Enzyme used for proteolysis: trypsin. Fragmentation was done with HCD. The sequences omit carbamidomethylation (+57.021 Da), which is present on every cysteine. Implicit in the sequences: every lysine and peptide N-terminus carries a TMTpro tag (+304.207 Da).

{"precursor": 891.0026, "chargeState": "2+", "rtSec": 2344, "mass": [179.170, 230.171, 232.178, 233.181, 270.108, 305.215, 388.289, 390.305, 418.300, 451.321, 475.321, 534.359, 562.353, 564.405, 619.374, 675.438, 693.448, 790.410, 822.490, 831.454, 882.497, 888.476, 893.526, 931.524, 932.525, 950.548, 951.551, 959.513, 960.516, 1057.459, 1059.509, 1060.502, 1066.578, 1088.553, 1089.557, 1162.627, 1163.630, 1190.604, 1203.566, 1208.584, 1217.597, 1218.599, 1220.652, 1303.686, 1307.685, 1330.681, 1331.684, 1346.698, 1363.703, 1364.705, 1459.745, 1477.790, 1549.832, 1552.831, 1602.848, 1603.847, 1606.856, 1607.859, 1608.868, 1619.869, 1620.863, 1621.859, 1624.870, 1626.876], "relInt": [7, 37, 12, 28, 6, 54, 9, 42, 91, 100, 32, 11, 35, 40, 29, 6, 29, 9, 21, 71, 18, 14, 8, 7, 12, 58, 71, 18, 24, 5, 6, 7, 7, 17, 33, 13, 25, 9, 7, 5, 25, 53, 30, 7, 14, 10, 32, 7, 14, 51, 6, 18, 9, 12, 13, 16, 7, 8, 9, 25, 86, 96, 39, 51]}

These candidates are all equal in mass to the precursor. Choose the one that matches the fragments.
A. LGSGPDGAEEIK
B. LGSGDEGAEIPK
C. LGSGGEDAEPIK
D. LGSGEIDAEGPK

(A)

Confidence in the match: very strong, 99%
Annotated peaks: 451.321 -> y1, 418.300 -> b1, 831.454 -> b6, 950.548 -> y6, 305.215 -> cleaved tag, 390.305 -> a1, 564.405 -> y2, 562.353 -> b3, 475.321 -> b2, 619.374 -> b4, 693.448 -> y3, 1217.597 -> b10, 822.490 -> y4, 959.513 -> b8, 1088.553 -> b9, 888.476 -> b7, 1363.703 -> y11, 1162.627 -> y8, 534.359 -> a3, 1330.681 -> b11, 893.526 -> y5, 675.438 -> y3-H2O, 270.108 -> int GPD